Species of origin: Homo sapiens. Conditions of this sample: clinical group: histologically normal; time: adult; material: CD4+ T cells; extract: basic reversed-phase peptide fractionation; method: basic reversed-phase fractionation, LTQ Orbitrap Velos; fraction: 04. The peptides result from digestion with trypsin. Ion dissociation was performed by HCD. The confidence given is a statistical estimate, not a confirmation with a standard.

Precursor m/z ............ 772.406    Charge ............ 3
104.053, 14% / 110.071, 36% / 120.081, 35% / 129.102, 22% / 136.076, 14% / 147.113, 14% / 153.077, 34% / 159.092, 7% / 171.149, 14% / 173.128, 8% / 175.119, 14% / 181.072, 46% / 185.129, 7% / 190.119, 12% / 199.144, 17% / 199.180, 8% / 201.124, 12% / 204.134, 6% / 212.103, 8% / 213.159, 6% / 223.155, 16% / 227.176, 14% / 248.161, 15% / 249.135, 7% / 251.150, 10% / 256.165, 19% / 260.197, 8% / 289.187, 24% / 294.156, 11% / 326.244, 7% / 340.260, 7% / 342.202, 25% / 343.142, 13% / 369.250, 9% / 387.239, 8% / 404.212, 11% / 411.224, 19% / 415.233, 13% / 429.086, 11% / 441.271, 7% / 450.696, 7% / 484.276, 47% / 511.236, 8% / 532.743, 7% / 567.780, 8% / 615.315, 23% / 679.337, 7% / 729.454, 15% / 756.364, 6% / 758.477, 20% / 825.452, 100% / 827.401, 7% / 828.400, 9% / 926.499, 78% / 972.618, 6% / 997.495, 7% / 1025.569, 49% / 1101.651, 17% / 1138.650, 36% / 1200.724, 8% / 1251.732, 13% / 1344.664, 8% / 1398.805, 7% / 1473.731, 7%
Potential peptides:
#1 (carb)-HIC(cam)TGPHAFLLVTPLGFYTK [99%]
Formula: C109H163N27O27S
Monoisotopic mass: 2314.1932 Da
Backbone bonds with an ion: 12 of 19
From protein: GTPase IMAP family member 8 (GIMAP8, Q8ND71)
Position in protein: 319-338
Identified fragments: y1 at 147.113; y2 at 248.161; y3 at 411.224; y5 at 615.315; y7 at 825.452; y8 at 926.499; y9 at 1025.569; y10 at 1138.650; y11 at 1251.732; y12 at 1398.805; b1 at 181.072; b2 at 294.156; b9²⁺ at 532.743; y1-H2O at 129.102; a1 at 153.077; internal VT-CO at 173.128; internal LL-CO at 199.180; internal VT at 201.124; internal LV at 213.159; internal LL at 227.176; internal LLV at 326.244; internal PLGF at 415.233; imm(H) at 110.071; imm(F) at 120.081; imm(Y) at 136.076